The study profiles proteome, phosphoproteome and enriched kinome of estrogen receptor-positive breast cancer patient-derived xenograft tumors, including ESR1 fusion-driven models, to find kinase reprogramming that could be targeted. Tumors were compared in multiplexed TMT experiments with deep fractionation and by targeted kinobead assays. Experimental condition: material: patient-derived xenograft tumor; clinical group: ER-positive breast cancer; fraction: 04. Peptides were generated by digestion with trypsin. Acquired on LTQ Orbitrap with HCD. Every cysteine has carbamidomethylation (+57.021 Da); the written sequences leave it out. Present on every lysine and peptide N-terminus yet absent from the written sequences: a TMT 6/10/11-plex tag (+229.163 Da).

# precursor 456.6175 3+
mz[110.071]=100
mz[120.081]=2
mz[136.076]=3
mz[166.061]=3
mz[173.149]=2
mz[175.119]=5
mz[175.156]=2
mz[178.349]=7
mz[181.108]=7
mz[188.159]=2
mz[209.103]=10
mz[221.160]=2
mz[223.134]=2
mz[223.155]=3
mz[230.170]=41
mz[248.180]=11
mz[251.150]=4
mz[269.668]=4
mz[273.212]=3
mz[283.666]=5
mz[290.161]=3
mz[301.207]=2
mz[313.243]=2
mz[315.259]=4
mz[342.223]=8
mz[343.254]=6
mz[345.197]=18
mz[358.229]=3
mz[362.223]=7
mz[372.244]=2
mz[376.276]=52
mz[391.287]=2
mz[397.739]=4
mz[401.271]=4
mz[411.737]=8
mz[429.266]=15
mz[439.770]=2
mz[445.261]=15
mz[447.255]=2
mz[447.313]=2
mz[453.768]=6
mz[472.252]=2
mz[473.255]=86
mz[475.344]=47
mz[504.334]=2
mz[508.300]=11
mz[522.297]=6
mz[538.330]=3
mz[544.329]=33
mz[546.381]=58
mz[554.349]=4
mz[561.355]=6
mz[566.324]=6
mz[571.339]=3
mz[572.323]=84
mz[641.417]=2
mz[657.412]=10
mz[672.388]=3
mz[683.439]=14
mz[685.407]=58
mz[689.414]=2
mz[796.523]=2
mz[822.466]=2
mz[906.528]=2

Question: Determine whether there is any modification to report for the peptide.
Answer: No reportable modification.

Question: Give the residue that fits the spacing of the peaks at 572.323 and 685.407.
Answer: A gap of 113.084 fits leucine or isoleucine (L/I), residue mass 113.084.

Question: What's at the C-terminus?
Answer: Lysine [K].

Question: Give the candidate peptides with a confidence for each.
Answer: DQVLHAVK (99%)

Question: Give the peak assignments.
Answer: 376.28 is y1+; 475.34 is y2+; 546.38 is y3+; 683.44 is y4+; 342.22 is y4++; 796.52 is y5+; 345.20 is b1+; 473.26 is b2+; 572.32 is b3+; 685.41 is b4+; 822.47 is b5+; 411.74 is b5++; 447.26 is b6++; 445.26 is a2+; 544.33 is a3+; 657.41 is a4+; 181.11 is int(HA-CO); 209.10 is int(HA); 223.16 is int(LH-CO); 251.15 is int(LH); 110.07 is immonium H; 230.17 is whole tag